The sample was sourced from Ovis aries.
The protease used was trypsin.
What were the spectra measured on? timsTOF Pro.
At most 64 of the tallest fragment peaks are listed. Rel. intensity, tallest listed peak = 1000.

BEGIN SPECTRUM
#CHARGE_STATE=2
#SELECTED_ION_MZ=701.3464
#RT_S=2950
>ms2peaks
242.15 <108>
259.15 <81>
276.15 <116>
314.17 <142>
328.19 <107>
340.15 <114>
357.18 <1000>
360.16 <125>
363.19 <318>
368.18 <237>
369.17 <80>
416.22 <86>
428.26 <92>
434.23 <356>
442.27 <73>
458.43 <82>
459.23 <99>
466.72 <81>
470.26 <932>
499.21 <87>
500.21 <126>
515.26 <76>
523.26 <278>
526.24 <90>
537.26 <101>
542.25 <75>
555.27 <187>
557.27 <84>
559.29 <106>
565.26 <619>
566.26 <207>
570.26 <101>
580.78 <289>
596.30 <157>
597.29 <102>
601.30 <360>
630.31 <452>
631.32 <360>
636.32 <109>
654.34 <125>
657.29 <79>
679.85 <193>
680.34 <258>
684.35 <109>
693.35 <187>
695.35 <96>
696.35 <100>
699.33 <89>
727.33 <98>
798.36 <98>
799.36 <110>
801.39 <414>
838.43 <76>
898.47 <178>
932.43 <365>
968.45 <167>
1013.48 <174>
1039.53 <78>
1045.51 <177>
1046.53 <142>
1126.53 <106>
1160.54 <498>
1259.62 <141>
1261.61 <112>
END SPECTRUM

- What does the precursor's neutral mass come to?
  Mass (neutral) 1400.678 Da, computed as (m/z − 1.00728) × 2.

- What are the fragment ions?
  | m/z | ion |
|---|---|
| 276.15 | y2 +KE |
| 363.19 | y3 +S |
| 434.23 | y4 +A |
| 565.26 | y5 +M |
| 801.39 | y7 +VH |
| 932.43 | y8 +M |
| 466.72 | y8 2+ |
| 1045.51 | y9 +L |
| 523.26 | y9 2+ |
| 1160.54 | y10 +D |
| 580.78 | y10 2+ |
| 1259.62 | y11 +V |
| 630.31 | y11 2+ |
| 242.15 | b2 +[+43.0058]-VV |
| 357.18 | b3 +D |
| 470.26 | b4 +L |
| 601.30 | b5 +M |
| 968.45 | b8 +VHM |
| 1126.53 | b10 +AS |
| 416.22 | y4-H2O |
| 442.27 | a4 |
| 328.19 | int. VDL |
| 360.16 | int. DLM |
| 368.18 | int. MVH |
| 459.23 | int. VDLM |
| 499.21 | int. MVHM |

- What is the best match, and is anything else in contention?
  1. [+43.0058]-VVDLMVHMASKE: 90%